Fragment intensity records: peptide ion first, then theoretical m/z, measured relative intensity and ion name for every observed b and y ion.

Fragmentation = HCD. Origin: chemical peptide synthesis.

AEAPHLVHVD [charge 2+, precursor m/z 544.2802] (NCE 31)
201.087;100 = b(2)
233.113;19 = y(2)
272.124;20 = b(3)
360.195;37 = y(6)++
370.172;35 = y(3)
408.722;94 = y(7)++
428.227;37 = b(8)++
444.240;28 = y(8)++
469.241;15 = y(4)
582.325;22 = y(5)
619.320;18 = b(6)
718.388;24 = b(7)
719.383;35 = y(6)
816.436;47 = y(7)
855.447;42 = b(8)
887.473;22 = y(8)

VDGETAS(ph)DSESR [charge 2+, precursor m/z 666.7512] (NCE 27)
175.119;13 = y(1)
215.103;60 = b(2)
272.124;34 = b(3)
401.167;46 = b(4)
502.214;17 = b(5)
573.251;15 = b(6)
760.251;83 = y(6)
831.288;77 = y(7)
932.336;100 = y(8)
1118.400;52 = y(10)
1233.427;38 = y(11)

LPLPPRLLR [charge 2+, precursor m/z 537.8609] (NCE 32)
175.119;69 = y(1)
211.144;59 = b(2)
288.203;7 = y(2)
324.228;10 = b(3)
376.250;69 = y(6)++
401.287;4 = y(3)
432.793;11 = y(7)++
481.319;100 = y(8)++
654.441;5 = y(5)
751.494;47 = y(6)
864.578;9 = y(7)
900.603;23 = b(8)

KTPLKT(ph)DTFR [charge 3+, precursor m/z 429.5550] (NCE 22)
175.119;3 = y(1)
230.150;9 = b(2)
284.694;2 = b(5)++
322.187;2 = y(2)
375.202;2 = b(6)++
423.235;8 = y(3)
432.715;2 = b(7)++
440.287;5 = b(4)
529.258;100 = y(8)++
538.262;10 = y(4)
568.382;8 = b(5)
579.781;39 = y(9)++
719.276;3 = y(5)
749.396;1 = b(6)
847.371;2 = y(6)

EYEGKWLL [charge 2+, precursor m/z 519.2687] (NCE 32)
132.102;100 = y(1)
245.186;22 = y(2)
293.113;16 = b(2)
431.265;7 = y(3)
559.360;9 = y(4)
607.272;6 = b(5)
616.382;45 = y(5)
745.424;29 = y(6)
793.352;13 = b(6)
906.436;9 = b(7)
908.488;5 = y(7)

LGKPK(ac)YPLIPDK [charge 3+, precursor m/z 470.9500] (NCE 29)
147.113;11 = y(1)
171.113;3 = b(2)
262.140;9 = y(2)
283.687;9 = b(5)++
299.208;2 = b(3)
341.710;27 = y(6)++
359.193;100 = y(3)
365.218;6 = b(6)++
396.261;2 = b(4)
413.745;11 = b(7)++
470.287;4 = b(8)++
472.277;23 = y(4)
556.821;37 = y(9)++
566.366;19 = b(5)
585.361;9 = y(5)
620.869;3 = y(10)++
649.379;24 = y(11)++
682.413;35 = y(6)
729.429;25 = b(6)
826.482;2 = b(7)
845.477;4 = y(7)
939.566;15 = b(8)
1015.582;1 = y(8)
1112.635;7 = y(9)

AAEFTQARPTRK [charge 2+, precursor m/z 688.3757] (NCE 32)
143.081;42 = b(2)
147.113;7 = y(1)
272.124;54 = b(3)
303.214;6 = y(2)
419.193;11 = b(4)
479.283;7 = y(8)++
501.314;60 = y(4)
520.240;8 = b(5)
552.817;100 = y(9)++
615.323;88 = b(11)++
617.339;10 = y(10)++
648.299;9 = b(6)
719.336;8 = b(7)
875.437;42 = b(8)
1073.537;9 = b(10)

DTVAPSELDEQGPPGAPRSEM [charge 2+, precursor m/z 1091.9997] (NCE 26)
217.082;6 = b(2)
316.150;24 = b(3)
387.187;18 = b(4)
619.287;38 = y(5)
690.324;4 = y(6)
700.315;3 = b(7)
747.345;3 = y(7)
813.399;4 = b(8)
844.398;7 = y(8)
898.910;100 = y(17)++
934.428;36 = y(18)++
941.451;29 = y(9)
983.962;3 = y(19)++
998.472;28 = y(10)
1017.474;2 = b(20)++
1057.468;1 = b(10)
1126.531;7 = y(11)
1185.527;3 = b(11)
1242.548;4 = b(12)
1255.574;4 = y(12)
1370.600;6 = y(13)
1483.685;2 = y(14)

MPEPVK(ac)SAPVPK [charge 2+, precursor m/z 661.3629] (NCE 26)
147.113;4 = y(1)
229.101;15 = b(2)
244.166;86 = y(2)
358.143;62 = b(3)
384.734;2 = y(7)++
434.269;4 = y(8)++
440.287;14 = y(4)
482.795;74 = y(9)++
511.324;6 = y(5)
547.316;10 = y(10)++
554.264;5 = b(5)
595.843;84 = y(11)++
598.356;18 = y(6)
724.370;8 = b(6)
768.461;14 = y(7)
811.402;3 = b(7)
867.530;5 = y(8)
882.439;15 = b(8)
964.583;100 = y(9)
979.492;1 = b(9)
1078.560;47 = b(10)
1093.625;22 = y(10)
1190.678;19 = y(11)

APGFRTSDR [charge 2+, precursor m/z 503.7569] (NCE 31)
169.097;7 = b(2)
175.119;100 = y(1)
226.119;3 = b(3)
377.178;3 = y(3)
419.712;11 = y(7)++
468.238;18 = y(8)++
478.226;11 = y(4)
529.288;7 = b(5)
717.368;4 = b(7)
832.395;82 = b(8)

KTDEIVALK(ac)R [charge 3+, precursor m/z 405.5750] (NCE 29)
175.119;17 = y(1)
229.658;6 = y(3)++
230.150;1 = b(2)
265.176;2 = y(4)++
345.177;2 = b(3)
345.224;24 = y(2)
458.309;41 = y(3)
474.219;19 = b(4)
529.346;100 = y(4)
587.304;47 = b(5)
628.414;18 = y(5)
686.372;9 = b(6)
757.409;1 = b(7)

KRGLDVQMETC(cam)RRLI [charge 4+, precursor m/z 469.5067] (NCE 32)
132.102;13 = y(1)
228.158;2 = b(4)++
245.186;5 = y(2)
285.672;29 = b(5)++
335.206;10 = b(6)++
342.225;3 = b(3)
353.187;2 = b(9)+++
360.188;1 = y(8)+++
399.235;4 = b(7)++
401.287;1 = y(3)
409.737;16 = y(6)++
435.897;1 = y(10)+++
455.309;7 = b(4)
474.258;26 = y(7)++
539.778;100 = y(8)++
570.336;30 = b(5)
582.975;2 = y(14)+++
603.808;84 = y(9)++
653.342;20 = y(10)++
669.404;8 = b(6)
710.855;4 = y(11)++
797.463;1 = b(7)

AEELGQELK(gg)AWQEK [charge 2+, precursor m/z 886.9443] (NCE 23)
147.113;10 = y(1)
201.087;27 = b(2)
276.155;24 = y(2)
330.130;63 = b(3)
404.214;43 = y(3)
443.214;30 = b(4)
500.235;13 = b(5)
590.293;58 = y(4)
628.294;27 = b(6)
637.330;5 = y(9)++
661.330;100 = y(5)
665.841;26 = y(10)++
685.341;3 = b(11)++
722.383;69 = y(11)++
757.336;39 = b(7)
786.904;63 = y(12)++
813.892;10 = b(13)++
851.426;8 = y(13)++
870.420;30 = b(8)
903.468;69 = y(6)
1016.552;59 = y(7)
1112.558;48 = b(9)
1145.595;54 = y(8)
1183.595;31 = b(10)
1273.654;25 = y(9)
1330.675;86 = y(10)
1369.675;26 = b(11)
1443.759;12 = y(11)
1497.733;15 = b(12)
1572.802;4 = y(12)
1626.776;4 = b(13)